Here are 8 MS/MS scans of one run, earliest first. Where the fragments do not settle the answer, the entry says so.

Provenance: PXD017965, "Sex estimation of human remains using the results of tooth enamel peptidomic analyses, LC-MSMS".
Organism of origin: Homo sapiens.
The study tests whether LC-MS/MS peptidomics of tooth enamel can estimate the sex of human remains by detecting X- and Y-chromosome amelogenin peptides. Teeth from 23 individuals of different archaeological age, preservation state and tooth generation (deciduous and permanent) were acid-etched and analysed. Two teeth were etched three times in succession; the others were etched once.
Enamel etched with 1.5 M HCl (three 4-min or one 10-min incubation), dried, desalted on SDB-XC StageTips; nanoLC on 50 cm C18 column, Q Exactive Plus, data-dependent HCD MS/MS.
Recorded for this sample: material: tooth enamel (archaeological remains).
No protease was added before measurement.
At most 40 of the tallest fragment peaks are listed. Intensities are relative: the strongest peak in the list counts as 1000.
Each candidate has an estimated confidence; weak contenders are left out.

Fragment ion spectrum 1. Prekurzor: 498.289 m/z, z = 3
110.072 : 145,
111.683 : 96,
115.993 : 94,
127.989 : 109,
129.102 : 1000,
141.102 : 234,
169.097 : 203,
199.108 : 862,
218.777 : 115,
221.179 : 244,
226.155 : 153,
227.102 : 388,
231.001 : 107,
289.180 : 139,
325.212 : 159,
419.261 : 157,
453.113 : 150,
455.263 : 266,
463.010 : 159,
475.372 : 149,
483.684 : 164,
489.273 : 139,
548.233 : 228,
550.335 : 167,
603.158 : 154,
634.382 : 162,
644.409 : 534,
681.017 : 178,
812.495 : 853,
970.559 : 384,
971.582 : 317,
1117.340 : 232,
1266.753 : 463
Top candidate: PEPAKSAPAPKKGSK
Confidence: fairly confident
Elemental formula: C66H113N19O20 | Monoisotopic mass: 1491.8409 Da | Stretches of unproven order: P1-E2, P3-K5, S6-A7, P8-A9, P10-K11, K12-K15
Ion assignments: 419.261 -> y4, 644.409 -> y6, 812.495 -> y8, 970.559 -> y10, 1266.753 -> y13, 227.102 -> b2, 129.102 -> y1-H2O, 199.108 -> a2, 141.102 -> internal PA-CO, 169.097 -> internal PA, 226.155 -> internal PK, 455.263 -> internal PAKSA

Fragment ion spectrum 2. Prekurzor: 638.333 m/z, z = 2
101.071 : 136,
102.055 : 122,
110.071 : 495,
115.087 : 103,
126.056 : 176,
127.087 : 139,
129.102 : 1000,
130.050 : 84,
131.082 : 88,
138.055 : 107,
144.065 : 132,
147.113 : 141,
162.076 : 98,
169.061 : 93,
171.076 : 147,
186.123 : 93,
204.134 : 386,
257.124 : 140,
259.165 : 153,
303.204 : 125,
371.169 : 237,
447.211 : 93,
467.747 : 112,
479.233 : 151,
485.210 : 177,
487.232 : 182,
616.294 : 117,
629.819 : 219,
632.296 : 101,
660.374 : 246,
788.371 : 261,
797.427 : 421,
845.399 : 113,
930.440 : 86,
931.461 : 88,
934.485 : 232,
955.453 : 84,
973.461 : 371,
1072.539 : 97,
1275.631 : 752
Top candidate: GQGVHHTAGQVGK
Confidence: leaning
Also possible: GQGVHHAASQVGK (doubtful)
Ion assignments (first sequence): 147.113 -> y1, 204.134 -> y2, 303.204 -> y3, 660.374 -> y7, 797.427 -> y8, 934.485 -> y9, 467.747 -> y9 2+, 479.233 -> b5, 616.294 -> b6, 788.371 -> b8, 845.399 -> b9, 973.461 -> b10, 487.232 -> b10 2+, 1072.539 -> b11, 129.102 -> y1-H2O, 186.123 -> y2-H2O, 169.061 -> b2-NH3, 955.453 -> b10-H2O, 629.819 -> prec-NH3 2+, 257.124 -> internal AGQ, 447.211 -> internal HHTA, 101.071 -> imm(Q), 110.071 -> imm(H)

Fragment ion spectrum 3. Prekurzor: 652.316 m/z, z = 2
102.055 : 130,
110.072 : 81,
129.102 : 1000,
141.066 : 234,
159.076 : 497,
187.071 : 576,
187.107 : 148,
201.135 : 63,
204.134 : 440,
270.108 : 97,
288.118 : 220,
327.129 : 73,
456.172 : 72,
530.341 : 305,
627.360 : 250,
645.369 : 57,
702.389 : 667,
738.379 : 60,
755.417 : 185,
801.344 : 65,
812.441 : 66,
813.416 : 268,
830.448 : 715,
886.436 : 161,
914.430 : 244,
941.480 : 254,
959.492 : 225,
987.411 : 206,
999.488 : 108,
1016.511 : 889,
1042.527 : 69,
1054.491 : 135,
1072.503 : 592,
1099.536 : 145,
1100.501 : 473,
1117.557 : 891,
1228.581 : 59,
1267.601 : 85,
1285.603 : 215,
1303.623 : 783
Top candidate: GETGEQGDRGIKG
Confidence: confident
Elemental formula: C51H86N18O22 | Monoisotopic mass: 1302.6164 Da | Stretches of unproven order: G1-E2, R9-G10
Ion assignments: 204.134 -> y2, 530.341 -> y5, 645.369 -> y6, 702.389 -> y7, 830.448 -> y8, 959.492 -> y9, 1016.511 -> y10, 1117.557 -> y11, 187.071 -> b2, 288.118 -> b3, 987.411 -> b10, 1100.501 -> b11, 1228.581 -> b12, 187.107 -> y2-NH3, 627.360 -> y6-H2O, 812.441 -> y8-H2O, 813.416 -> y8-NH3, 941.480 -> y9-H2O, 999.488 -> y10-NH3, 270.108 -> b3-H2O, 327.129 -> b4-H2O, 456.172 -> b5-H2O, 159.076 -> a2, 1072.503 -> a11, 1303.623 -> prec, 102.055 -> imm(E)

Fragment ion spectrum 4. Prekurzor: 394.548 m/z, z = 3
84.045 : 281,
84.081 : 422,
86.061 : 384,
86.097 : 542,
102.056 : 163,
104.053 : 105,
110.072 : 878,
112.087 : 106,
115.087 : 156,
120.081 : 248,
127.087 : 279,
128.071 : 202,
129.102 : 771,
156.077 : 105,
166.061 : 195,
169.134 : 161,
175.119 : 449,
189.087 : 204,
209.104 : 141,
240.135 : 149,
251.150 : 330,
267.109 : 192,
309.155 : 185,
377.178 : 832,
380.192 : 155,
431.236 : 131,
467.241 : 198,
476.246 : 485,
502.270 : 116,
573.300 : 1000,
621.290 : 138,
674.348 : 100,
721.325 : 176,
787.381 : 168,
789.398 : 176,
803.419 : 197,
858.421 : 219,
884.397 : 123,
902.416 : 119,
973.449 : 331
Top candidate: LHEKTPVSDR
Confidence: confident
Elemental formula: C50H84N16O17 | Monoisotopic mass: 1180.6200 Da | Stretches of unproven order: L1-H2, S8-D9
Ion assignments: 175.119 -> y1, 377.178 -> y3, 476.246 -> y4, 573.300 -> y5, 674.348 -> y6, 251.150 -> b2, 380.192 -> b3, 267.109 -> internal HE, 84.045 -> imm(E-H2O), 84.081 -> imm(K-NH3), 86.097 -> imm(L/I), 102.056 -> imm(E), 110.072 -> imm(H), 112.087 -> imm(R-NH3)

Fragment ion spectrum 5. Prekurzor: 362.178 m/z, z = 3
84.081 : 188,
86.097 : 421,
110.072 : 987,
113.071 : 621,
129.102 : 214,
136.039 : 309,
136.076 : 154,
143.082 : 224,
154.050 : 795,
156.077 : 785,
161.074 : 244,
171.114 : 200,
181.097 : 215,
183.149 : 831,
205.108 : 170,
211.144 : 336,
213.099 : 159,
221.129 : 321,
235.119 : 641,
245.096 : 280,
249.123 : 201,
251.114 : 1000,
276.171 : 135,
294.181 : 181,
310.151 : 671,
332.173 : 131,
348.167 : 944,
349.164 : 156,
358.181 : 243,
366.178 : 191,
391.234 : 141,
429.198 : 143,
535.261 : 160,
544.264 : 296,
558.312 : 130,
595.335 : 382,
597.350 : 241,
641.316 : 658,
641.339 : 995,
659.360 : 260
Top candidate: no peptide assigned

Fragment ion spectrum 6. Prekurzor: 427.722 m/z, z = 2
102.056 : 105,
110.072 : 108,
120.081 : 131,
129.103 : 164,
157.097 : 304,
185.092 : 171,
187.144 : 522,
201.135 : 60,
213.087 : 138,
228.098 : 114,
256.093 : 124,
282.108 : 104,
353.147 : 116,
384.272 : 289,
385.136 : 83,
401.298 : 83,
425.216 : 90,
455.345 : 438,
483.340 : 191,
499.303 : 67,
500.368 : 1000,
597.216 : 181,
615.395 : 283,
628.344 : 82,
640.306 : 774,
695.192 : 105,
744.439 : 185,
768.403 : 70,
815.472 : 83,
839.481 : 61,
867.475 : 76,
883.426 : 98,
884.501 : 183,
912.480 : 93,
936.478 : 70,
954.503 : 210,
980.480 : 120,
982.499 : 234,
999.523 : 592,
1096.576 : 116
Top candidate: TLSQYSR
Confidence: tentative
Ion assignments: 425.216 -> y3, 640.306 -> y5, 187.144 -> a2

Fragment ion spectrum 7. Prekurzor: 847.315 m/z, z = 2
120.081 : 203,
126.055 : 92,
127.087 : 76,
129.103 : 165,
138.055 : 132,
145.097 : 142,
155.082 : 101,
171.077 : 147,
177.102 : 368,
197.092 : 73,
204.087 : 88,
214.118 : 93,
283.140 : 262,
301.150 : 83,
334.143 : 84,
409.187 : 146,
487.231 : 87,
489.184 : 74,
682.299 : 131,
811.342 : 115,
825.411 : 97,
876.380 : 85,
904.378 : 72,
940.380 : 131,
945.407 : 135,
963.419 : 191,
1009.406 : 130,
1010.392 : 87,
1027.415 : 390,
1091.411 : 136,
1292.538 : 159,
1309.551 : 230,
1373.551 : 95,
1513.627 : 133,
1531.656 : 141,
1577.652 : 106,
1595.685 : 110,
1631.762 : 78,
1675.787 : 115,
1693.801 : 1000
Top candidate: no reliable match

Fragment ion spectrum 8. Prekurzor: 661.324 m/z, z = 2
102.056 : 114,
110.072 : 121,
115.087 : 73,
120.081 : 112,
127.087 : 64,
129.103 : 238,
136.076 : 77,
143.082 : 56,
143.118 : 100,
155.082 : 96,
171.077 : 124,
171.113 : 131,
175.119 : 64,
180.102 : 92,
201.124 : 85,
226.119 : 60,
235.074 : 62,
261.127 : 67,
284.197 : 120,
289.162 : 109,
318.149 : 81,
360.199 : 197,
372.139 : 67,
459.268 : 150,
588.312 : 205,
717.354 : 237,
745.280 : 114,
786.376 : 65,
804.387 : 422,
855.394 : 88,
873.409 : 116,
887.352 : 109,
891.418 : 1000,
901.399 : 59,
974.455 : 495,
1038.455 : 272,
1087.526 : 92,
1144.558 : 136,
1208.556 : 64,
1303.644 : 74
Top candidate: LGIM[Oxidation]SSEEVAGGR
Confidence: confident
Elemental formula: C53H92N16O21S | Monoisotopic mass: 1320.6344 Da | Stretches of unproven order: none
Ion assignments: 175.119 -> y1, 289.162 -> y3, 360.199 -> y4, 459.268 -> y5, 588.312 -> y6, 717.354 -> y7, 804.387 -> y8, 891.418 -> y9, 1038.455 -> y10, 1208.556 -> y12, 171.113 -> b2, 284.197 -> b3, 786.376 -> y8-H2O, 873.409 -> y9-H2O, 974.455 -> y10-CH4SO, 1144.558 -> y12-CH4SO, 143.118 -> a2, 235.074 -> internal M[Oxidation]S, 261.127 -> internal IM[Oxidation], 318.149 -> internal GIM[Oxidation], 102.056 -> imm(E)